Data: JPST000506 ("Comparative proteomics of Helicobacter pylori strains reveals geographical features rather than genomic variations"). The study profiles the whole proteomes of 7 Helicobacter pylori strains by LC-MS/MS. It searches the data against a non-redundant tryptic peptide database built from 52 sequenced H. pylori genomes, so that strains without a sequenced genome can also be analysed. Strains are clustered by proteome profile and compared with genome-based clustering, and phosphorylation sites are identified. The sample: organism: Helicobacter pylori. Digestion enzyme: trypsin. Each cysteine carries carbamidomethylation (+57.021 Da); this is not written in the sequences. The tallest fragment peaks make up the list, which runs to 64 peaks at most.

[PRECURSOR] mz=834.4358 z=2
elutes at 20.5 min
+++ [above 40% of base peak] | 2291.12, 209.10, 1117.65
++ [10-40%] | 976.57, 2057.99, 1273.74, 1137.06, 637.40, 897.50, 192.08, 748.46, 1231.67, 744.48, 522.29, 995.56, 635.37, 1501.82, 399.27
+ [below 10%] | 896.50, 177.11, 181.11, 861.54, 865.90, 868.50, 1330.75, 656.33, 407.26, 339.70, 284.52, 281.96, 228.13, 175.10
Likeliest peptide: TMGFNPFEFLVLPR
Posterior probability: 60%
Fragment annotation:
- y6, 744.48
- y9, 1117.65
- y10, 1231.67